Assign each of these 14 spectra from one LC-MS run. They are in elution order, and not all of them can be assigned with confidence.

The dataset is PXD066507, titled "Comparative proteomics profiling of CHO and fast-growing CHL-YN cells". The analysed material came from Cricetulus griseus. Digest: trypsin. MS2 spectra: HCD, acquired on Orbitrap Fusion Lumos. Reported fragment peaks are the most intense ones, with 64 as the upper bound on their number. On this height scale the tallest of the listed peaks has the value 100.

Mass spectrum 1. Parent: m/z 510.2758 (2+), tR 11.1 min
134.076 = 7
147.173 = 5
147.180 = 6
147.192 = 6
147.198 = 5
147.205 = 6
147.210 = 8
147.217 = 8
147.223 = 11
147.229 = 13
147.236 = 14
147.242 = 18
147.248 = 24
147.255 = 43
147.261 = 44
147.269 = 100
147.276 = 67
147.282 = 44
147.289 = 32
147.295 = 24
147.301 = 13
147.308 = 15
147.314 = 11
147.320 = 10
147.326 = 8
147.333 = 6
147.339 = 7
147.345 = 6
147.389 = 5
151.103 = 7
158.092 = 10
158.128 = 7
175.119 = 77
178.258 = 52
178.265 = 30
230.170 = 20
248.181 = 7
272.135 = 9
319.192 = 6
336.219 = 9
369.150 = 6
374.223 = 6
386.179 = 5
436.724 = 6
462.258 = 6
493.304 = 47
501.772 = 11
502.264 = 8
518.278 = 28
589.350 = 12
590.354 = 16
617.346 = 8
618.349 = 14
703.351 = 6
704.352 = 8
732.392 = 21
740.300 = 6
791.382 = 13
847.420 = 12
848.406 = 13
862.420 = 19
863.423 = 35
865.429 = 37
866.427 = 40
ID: (tmt)-SGSGVNNR
Match confidence: strong
Explained intensity: 15%; Neutral mass: 1018.537 Da
Annotation:
ion	m/z
y1	175.119
y7	703.351
b2	374.223
b4	518.278
b5	617.346
y1-NH3	158.092
y2-NH3	272.135
y3-NH3	386.179
a5	589.350
intact tag	230.170

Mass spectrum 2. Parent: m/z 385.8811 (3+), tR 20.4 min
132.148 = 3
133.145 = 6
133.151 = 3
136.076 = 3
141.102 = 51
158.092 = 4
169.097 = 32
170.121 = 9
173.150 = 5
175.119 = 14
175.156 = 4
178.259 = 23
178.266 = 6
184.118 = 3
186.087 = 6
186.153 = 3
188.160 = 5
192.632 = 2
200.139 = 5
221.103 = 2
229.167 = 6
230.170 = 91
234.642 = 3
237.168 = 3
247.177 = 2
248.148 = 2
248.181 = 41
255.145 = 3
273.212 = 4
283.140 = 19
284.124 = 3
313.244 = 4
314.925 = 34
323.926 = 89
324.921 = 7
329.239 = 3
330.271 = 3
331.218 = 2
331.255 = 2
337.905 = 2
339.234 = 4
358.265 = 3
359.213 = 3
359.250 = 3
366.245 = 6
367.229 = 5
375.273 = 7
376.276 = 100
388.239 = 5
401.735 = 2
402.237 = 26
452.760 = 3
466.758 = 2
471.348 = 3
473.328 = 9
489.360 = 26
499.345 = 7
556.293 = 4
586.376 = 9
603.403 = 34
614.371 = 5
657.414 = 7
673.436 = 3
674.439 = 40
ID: (tmt)-HQQNMLR
Match confidence: moderate
Neutral mass: 1154.621 Da
Annotation:
ion	m/z
y1	175.119
b1	367.229
b1++	184.118
b2++	248.148
y1-NH3	158.092
a1	339.234
intact tag	230.170

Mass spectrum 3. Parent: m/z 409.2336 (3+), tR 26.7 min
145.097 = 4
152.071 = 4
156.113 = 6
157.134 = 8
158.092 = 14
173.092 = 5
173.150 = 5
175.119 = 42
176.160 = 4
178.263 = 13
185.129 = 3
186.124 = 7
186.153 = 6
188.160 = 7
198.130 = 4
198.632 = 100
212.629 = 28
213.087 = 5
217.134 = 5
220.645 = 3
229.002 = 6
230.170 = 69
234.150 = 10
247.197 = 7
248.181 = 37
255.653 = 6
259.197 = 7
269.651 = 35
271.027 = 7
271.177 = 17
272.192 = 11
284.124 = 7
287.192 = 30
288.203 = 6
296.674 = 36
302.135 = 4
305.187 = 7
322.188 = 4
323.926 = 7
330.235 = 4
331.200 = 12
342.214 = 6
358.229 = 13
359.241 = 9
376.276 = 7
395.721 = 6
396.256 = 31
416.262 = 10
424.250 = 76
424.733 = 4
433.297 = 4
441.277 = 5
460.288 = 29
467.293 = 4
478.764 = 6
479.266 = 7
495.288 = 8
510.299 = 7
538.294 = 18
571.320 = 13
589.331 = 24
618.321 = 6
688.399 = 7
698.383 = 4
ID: (tmt)-GHNVETALR
Match confidence: very strong
Explained intensity: 55%; Organism: Cricetulus griseus; Neutral mass: 1224.679 Da
Annotation:
ion	m/z
y1	175.119
y2	288.203
y3	359.241
y4	460.288
y5	589.331
y6	688.399
b1	287.192
b2	424.250
b2++	212.629
b3	538.294
b3++	269.651
y1-NH3	158.092
y2-NH3	271.177
y3-NH3	342.214
y5-H2O	571.320
a1	259.197
a2	396.256
a3	510.299
internal TA-CO	145.097
internal AL-CO	157.134
internal TA	173.092
internal AL	185.129
internal ETA-H2O	284.124
internal ETA	302.135
intact tag	230.170

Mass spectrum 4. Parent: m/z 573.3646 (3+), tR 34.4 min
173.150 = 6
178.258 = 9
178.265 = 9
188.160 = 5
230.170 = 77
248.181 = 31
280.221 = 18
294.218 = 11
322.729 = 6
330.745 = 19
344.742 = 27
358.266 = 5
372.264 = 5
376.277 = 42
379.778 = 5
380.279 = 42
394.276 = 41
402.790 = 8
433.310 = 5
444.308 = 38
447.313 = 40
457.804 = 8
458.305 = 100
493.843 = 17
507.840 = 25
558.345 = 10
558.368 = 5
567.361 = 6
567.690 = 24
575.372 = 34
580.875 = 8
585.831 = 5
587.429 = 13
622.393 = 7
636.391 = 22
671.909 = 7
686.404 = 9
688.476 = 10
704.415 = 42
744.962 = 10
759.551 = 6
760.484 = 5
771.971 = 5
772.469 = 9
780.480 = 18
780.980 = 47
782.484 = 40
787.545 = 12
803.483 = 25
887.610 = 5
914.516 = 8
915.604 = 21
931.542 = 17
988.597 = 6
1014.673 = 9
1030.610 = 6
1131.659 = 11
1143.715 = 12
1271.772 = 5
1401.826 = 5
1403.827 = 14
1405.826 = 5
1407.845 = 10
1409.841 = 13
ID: (tmt)-K(tmt)TVQVEQAK(tmt)
Match confidence: very strong
Explained intensity: 61%; Neutral mass: 1717.072 Da
Annotation:
ion	m/z
y1	376.277
y2	447.313
y3	575.372
y4	704.415
y5	803.483
y6	931.542
y7	1030.610
y8	1131.659
b1	587.429
b1++	294.218
b2	688.476
b2++	344.742
b3	787.545
b3++	394.276
b4	915.604
b4++	458.305
b5	1014.673
b5++	507.840
b6	1143.715
b7	1271.772
b7++	636.391
b8++	671.909
y1-H2O	358.266
y3-NH3	558.345
y4-H2O	686.404
y6-NH3	914.516
a3	759.551
a4	887.610
precursor-H2O+++	567.361
precursor-NH3+++	567.690
intact tag	230.170

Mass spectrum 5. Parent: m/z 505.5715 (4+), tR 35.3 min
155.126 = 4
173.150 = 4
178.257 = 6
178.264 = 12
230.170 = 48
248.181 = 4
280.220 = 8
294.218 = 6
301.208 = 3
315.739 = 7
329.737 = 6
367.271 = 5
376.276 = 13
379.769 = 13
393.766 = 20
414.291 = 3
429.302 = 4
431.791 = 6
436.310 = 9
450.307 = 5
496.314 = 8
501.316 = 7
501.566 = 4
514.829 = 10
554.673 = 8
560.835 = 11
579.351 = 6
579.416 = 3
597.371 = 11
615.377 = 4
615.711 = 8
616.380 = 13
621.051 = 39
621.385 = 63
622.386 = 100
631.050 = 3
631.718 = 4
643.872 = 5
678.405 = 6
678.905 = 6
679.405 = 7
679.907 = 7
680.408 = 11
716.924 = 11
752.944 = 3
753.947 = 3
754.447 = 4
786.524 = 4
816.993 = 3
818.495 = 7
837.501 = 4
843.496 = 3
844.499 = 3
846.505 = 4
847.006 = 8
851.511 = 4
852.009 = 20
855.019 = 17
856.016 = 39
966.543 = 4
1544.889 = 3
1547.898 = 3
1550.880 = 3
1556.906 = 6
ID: (tmt)-K(tmt)AQIEEEK(tmt)K(tmt)
Match confidence: very strong
Explained intensity: 25%; Neutral mass: 2018.257 Da
Annotation:
ion	m/z
y1	376.276
y2++	367.271
y3++	431.791
y4++	496.314
y5++	560.835
y8++	716.924
b1++	294.218
b2++	329.737
b3	786.524
b3++	393.766
b4++	450.307
b5++	514.829
b6++	579.351
b7++	643.872
precursor-NH3++++	501.316
intact tag	230.170
precursor-NH3++++ isotope	501.566

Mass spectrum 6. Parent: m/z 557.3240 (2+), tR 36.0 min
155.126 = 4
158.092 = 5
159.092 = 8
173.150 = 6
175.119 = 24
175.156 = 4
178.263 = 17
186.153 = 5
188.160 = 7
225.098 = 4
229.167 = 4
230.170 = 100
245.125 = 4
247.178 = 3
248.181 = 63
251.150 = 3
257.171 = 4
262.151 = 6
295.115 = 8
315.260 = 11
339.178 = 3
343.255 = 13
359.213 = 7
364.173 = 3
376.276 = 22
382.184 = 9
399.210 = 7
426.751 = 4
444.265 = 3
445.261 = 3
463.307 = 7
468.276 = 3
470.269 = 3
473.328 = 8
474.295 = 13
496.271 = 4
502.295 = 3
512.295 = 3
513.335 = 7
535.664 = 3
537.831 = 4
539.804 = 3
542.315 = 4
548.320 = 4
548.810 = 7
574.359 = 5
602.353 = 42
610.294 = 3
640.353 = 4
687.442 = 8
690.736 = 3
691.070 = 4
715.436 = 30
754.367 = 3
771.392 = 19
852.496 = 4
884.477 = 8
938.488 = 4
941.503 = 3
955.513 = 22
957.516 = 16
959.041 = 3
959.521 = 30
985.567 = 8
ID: (tmt)-IMQIHSR
Match confidence: very strong
Explained intensity: 50%; Neutral mass: 1112.633 Da
Annotation:
ion	m/z
y1	175.119
y2	262.151
y3	399.210
y4	512.295
y5	640.353
y6	771.392
b1	343.255
b2	474.295
b3	602.353
b4	715.436
b5	852.496
b5++	426.751
b6++	470.269
y1-NH3	158.092
y2-NH3	245.125
y3-NH3	382.184
y6-NH3	754.367
a1	315.260
a3	574.359
a4	687.442
precursor-H2O++	548.320
precursor-NH3++	548.810
intact tag	230.170

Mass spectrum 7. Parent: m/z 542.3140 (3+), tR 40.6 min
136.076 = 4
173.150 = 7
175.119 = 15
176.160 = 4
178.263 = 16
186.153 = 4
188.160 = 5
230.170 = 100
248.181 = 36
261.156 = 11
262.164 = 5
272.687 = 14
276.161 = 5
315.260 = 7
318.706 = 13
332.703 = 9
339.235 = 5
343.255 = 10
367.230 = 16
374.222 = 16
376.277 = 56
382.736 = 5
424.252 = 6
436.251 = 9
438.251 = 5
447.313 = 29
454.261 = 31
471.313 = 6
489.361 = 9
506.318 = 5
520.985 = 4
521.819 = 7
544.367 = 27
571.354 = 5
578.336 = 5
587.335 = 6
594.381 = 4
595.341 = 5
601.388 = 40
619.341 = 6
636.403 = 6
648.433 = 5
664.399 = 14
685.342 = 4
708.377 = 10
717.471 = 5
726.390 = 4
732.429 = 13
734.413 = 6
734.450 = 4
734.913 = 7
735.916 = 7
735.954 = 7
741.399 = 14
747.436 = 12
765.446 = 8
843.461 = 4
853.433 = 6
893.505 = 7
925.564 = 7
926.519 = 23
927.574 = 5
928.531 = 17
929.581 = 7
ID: (tmt)-HSPLTQMGPAK(tmt)
Match confidence: very strong
Explained intensity: 55%; Neutral mass: 1623.920 Da
Annotation:
ion	m/z
y1	376.277
y2	447.313
y3	544.367
y3++	272.687
y4	601.388
y5	732.429
b1	367.230
b2	454.261
b3++	276.161
b4	664.399
b4++	332.703
b5	765.446
b6	893.505
y6-NH3	843.461
b2-H2O	436.251
b5-H2O	747.436
b5-H2O++	374.222
b6-H2O++	438.251
a1	339.235
a4	636.403
intact tag	230.170

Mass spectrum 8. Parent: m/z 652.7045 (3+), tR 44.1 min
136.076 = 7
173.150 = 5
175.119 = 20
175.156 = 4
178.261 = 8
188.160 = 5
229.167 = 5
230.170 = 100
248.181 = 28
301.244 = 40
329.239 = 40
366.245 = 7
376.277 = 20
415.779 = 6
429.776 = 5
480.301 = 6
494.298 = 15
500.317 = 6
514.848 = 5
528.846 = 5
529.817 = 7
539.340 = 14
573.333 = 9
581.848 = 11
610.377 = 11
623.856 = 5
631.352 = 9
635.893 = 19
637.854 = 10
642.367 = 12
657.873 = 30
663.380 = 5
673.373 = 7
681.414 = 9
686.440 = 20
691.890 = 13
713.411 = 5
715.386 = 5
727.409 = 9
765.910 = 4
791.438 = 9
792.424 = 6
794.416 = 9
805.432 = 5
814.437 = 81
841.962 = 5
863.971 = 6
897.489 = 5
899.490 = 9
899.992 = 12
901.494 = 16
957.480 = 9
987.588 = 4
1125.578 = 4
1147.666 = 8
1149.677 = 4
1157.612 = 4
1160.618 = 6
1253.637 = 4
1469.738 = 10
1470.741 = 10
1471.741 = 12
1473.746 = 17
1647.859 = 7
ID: (tmt)-VPTDK(tmt)YYGAQTVR
Match confidence: very strong
Explained intensity: 54%; Neutral mass: 1955.092 Da
Annotation:
ion	m/z
y1	175.119
y6	631.352
y7	794.416
y8	957.480
y9++	657.873
y10++	715.386
y11++	765.910
y12++	814.437
b1	329.239
b4	642.367
b5++	500.317
b6++	581.848
b7++	663.380
b8++	691.890
b9++	727.409
b10++	791.438
b11++	841.962
y12-H2O++	805.432
b6-NH3++	573.333
a1	301.244
Y immonium	136.076
intact tag	230.170

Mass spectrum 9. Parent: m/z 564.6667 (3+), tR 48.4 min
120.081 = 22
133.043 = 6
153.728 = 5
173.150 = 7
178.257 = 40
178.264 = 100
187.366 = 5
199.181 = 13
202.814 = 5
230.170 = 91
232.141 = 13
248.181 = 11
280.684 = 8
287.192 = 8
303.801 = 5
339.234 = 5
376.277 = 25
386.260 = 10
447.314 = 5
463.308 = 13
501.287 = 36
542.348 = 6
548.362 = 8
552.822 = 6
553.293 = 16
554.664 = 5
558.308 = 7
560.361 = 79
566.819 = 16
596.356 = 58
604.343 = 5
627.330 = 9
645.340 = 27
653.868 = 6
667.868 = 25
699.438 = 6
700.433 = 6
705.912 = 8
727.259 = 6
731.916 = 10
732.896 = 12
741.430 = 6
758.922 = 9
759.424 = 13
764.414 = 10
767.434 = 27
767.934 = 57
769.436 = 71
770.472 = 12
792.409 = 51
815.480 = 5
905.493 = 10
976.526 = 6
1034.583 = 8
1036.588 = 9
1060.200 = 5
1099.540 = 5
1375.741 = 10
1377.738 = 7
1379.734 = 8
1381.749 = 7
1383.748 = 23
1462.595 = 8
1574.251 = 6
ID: (tmt)-GVDGSFLARPSK(tmt)
Match confidence: very strong
Explained intensity: 46%; Neutral mass: 1690.978 Da
Annotation:
ion	m/z
y1	376.277
y2	463.308
y3	560.361
y3++	280.684
y9++	596.356
y10++	653.868
b1	287.192
b2	386.260
b3	501.287
b4	558.308
b5	645.340
b6	792.409
b7	905.493
b8	976.526
b9++	566.819
y3-H2O	542.348
y4-NH3	699.438
y5-NH3	770.472
b5-H2O	627.330
a6	764.414
F immonium	120.081
intact tag	230.170

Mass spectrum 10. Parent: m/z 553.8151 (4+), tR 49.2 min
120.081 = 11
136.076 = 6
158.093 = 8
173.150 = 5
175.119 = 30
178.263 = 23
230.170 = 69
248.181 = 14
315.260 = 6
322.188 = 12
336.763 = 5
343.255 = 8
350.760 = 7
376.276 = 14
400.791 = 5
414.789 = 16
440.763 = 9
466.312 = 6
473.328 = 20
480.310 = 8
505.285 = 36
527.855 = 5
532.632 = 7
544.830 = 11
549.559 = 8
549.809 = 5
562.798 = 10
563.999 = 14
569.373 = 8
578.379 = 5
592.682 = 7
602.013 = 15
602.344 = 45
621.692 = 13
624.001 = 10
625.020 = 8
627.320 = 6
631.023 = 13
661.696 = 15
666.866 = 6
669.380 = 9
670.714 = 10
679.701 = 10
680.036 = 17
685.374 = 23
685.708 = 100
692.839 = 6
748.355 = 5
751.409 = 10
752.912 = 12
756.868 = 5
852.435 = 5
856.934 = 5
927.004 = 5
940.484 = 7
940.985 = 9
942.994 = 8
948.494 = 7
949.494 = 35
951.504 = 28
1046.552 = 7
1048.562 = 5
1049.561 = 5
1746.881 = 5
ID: (tmt)-LK(tmt)QMEDEK(tmt)NSFR
Match confidence: very strong
Explained intensity: 44%; Neutral mass: 2211.231 Da
Annotation:
ion	m/z
y1	175.119
y2	322.188
y5++	440.763
y6++	505.285
y7++	562.798
y8++	627.320
y9++	692.839
y10++	756.868
y11+++	624.001
b1	343.255
b2++	350.760
b3++	414.789
b4++	480.310
b5++	544.830
b6++	602.344
b7++	666.866
b8+++	563.999
b9+++	602.013
b10+++	631.023
y1-NH3	158.093
y10-NH3++	748.355
a1	315.260
precursor-NH3++++	549.559
F immonium	120.081
intact tag	230.170
precursor-NH3++++ isotope	549.809

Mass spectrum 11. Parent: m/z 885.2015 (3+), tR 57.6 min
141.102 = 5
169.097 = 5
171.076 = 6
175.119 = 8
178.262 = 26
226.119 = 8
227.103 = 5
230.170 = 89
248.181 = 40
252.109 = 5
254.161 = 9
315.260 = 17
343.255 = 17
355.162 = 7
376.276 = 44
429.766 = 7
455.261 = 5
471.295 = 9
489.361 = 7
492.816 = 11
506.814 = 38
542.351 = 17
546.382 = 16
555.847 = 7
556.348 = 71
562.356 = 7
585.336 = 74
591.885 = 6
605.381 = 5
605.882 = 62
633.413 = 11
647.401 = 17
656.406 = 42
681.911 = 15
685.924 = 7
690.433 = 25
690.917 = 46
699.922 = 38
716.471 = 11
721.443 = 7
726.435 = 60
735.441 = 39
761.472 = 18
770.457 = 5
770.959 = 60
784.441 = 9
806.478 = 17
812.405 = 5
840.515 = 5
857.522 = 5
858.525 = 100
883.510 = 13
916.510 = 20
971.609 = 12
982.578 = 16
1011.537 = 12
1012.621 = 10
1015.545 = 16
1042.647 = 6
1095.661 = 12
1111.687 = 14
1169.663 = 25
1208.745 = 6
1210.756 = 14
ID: (tmt)-EK(tmt)PQAVVTSAAAALPAGSGIK(tmt)
Match confidence: very strong
Explained intensity: 68%; Neutral mass: 2652.583 Da
Annotation:
ion	m/z
y1	376.276
y2	489.361
y3	546.382
y4	633.413
y5	690.433
y6	761.472
y7	858.525
y7++	429.766
y8	971.609
y9	1042.647
b2	716.471
b4++	471.295
b5	1012.621
b5++	506.814
b6	1111.687
b6++	556.348
b7	1210.756
b7++	605.882
b8++	656.406
b9++	699.922
b10++	735.441
b11++	770.959
b12++	806.478
b16++	982.578
y7-H2O	840.515
b8-H2O++	647.401
b9-H2O++	690.917
b10-H2O++	726.435
internal PA-CO	141.102
internal PA	169.097
internal PQ	226.119
intact tag	230.170
Further peaks fit a co-eluting peptide: (tmt)-IPEQSVVLLHAC(cam)AHNPTGVDPRPEQWK(tmt) [z=4] - y2 562.356, b5 784.441, b6 883.510, y5 916.510, b8 1095.661, y7 1169.663, b9 1208.745

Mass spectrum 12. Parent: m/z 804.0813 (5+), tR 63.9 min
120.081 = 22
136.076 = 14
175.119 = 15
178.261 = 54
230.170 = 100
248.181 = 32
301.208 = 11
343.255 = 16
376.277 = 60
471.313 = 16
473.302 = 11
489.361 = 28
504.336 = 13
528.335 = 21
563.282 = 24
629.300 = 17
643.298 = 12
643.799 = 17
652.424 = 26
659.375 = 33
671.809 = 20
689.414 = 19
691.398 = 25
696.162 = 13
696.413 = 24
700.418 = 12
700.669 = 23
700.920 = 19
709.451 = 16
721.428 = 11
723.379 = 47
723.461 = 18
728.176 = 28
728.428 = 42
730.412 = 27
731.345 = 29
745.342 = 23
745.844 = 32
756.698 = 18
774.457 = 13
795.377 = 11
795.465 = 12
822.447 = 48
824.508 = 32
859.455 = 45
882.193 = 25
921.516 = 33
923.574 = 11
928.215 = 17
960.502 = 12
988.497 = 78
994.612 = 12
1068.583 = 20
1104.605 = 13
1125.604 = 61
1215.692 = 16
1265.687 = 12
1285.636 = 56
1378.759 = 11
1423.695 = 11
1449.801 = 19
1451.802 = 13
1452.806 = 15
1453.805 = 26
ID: (tmt)-ALEVIK(tmt)PAHILQEK(tmt)EEQHQLAVTAYLK(tmt)
Match confidence: strong
Explained intensity: 23%; Organism: Cricetulus griseus; Neutral mass: 4015.370 Da
Annotation:
ion	m/z
y1	376.277
y2	489.361
y3	652.424
y4	723.461
y5	824.508
y6	923.574
y7	994.612
y25^5	721.428
b1	301.208
b9++	709.451
b9+++	473.302
b17+++	882.193
Y immonium	136.076
intact tag	230.170
Further peaks fit a co-eluting peptide: (tmt)-AAVGMAEEHC(cam)GFVVGFISGSR [z=3] - y1 175.119, b3 471.313, b4 528.335, b5 659.375, y7 723.379, b6 730.412, y8 822.447, b7 859.455, y9 921.516, b8 988.497, y10 1068.583, y11 1125.604, y12 1285.636

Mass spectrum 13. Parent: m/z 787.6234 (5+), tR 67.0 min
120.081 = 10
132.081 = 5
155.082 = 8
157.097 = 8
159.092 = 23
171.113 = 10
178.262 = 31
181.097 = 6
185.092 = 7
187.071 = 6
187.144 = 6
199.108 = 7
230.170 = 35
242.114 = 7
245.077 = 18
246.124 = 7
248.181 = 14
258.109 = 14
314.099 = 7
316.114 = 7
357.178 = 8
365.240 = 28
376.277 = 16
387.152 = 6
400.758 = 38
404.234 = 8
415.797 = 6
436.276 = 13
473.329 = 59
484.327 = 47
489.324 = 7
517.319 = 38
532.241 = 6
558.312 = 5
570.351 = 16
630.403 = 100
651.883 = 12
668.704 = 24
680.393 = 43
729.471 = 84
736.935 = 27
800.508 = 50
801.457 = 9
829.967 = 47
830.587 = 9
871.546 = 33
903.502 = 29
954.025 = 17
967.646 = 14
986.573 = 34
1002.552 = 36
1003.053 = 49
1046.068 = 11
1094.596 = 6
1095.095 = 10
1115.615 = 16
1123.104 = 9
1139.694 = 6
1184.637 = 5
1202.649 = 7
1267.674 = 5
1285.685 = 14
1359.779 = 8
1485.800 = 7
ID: (tmt)-SSIIVAADESTISWGPSPTFGELGYGDHK(tmt)PK(tmt)
Match confidence: very strong
Explained intensity: 87%; Neutral mass: 3933.081 Da
Annotation:
ion	m/z
y1	376.277
y2	473.329
y3	830.587
y3++	415.797
y4	967.646
y4++	484.327
y6	1139.694
y6++	570.351
y7++	651.883
y8	1359.779
y8++	680.393
y9++	736.935
y10++	801.457
y11++	829.967
y12++	903.502
y13++	954.025
y14++	1002.552
y14+++	668.704
y15++	1046.068
y16++	1094.596
y17++	1123.104
b2	404.234
b3	517.319
b4	630.403
b5	729.471
b6	800.508
b7	871.546
b8	986.573
b9	1115.615
b10	1202.649
b10-H2O	1184.637
b11-H2O	1285.685
b13-H2O	1485.800
a3	489.324
internal GP	155.082
internal PS-CO	157.097
internal VA	171.113
internal PT-H2O	181.097
internal PS	185.092
internal AD	187.071
internal PT	199.108
internal GPS	242.114
internal DE	245.077
internal AAD	258.109
internal ADE	316.114
internal VAAD	357.178
internal AADE	387.152
internal PTFGE	532.241
F immonium	120.081
W immonium	159.092
intact tag	230.170
y14++ isotope	1003.053
y16++ isotope	1095.095

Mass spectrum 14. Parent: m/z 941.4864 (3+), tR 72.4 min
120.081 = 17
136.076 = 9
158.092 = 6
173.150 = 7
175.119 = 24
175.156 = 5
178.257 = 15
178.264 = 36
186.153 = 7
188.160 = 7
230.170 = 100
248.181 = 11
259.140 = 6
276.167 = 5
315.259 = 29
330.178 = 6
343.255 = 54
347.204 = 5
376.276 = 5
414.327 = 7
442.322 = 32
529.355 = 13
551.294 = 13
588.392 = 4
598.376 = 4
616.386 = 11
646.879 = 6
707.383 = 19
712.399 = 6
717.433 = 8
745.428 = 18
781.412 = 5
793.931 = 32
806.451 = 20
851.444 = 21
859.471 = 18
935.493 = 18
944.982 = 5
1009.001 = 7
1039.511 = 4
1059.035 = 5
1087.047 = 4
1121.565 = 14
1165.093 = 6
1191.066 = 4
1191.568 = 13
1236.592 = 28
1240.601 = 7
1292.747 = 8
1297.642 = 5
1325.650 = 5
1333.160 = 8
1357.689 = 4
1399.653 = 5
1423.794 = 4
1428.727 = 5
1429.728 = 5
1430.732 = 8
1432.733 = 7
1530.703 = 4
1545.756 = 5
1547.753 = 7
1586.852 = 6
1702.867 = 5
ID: (tmt)-LVSSENFDDYMK(tmt)EVGVGFATR
Match confidence: very strong
Explained intensity: 78%; Organism: Cricetulus griseus; Neutral mass: 2821.437 Da
Annotation:
ion	m/z
y1	175.119
y2	276.167
y3	347.204
y5	551.294
y7	707.383
y8	806.451
y9	935.493
y10	1292.747
y10++	646.879
y11	1423.794
y11++	712.399
y12	1586.852
y12++	793.931
y13++	851.444
y16++	1039.511
y19++	1191.066
y20++	1240.601
b1	343.255
b2	442.322
b3	529.355
b4	616.386
b5	745.428
b6	859.471
b8	1121.565
b9	1236.592
b10	1399.653
b11	1530.703
b13++	1009.001
b15++	1087.047
b17++	1165.093
y1-NH3	158.092
y2-NH3	259.140
y3-NH3	330.178
b4-H2O	598.376
a1	315.259
a2	414.327
a4	588.392
a5	717.433
internal YMK(tmt)E	781.412
F immonium	120.081
Y immonium	136.076
intact tag	230.170